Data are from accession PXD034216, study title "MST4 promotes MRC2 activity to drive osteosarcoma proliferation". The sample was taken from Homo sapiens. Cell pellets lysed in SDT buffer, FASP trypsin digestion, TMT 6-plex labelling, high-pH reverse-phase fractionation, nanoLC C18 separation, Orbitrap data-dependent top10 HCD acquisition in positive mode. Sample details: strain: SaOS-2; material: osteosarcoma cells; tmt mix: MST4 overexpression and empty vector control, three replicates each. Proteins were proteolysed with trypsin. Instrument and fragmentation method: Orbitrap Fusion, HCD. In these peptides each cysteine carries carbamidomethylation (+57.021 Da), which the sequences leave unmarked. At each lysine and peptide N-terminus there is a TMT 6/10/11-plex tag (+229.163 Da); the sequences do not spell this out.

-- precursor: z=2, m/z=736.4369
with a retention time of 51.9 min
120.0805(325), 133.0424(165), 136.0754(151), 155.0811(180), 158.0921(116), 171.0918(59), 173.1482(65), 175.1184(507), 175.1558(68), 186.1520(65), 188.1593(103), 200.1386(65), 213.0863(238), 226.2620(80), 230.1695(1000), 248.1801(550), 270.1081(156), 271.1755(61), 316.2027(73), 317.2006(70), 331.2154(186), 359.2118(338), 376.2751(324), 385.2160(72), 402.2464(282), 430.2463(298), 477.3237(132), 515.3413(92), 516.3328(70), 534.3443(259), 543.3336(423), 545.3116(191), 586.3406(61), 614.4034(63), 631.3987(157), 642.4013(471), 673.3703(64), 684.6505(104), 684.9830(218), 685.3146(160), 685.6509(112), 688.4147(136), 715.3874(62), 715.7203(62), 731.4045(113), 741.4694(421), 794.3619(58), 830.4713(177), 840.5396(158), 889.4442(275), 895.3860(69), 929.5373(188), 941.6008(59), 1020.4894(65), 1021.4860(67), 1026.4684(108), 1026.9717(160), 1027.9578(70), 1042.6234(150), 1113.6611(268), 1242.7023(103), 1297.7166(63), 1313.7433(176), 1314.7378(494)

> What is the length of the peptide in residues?
11 residues long.

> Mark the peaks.
175.1184 (y1) | 402.2464 (y3) | 731.4045 (y6) | 830.4713 (y7) | 929.5373 (y8) | 1042.6234 (y9) | 1113.6611 (y10) | 359.2118 (b1) | 430.2463 (b2) | 543.3336 (b3) | 642.4013 (b4) | 741.4694 (b5) | 840.5396 (b6) | 158.0921 (y1-NH3) | 271.1755 (y2-NH3) | 385.2160 (y3-NH3) | 331.2154 (a1) | 515.3413 (a3) | 614.4034 (a4) | 230.1695 (whole tag)

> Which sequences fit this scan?
EALVVVTENLR, probability 0.99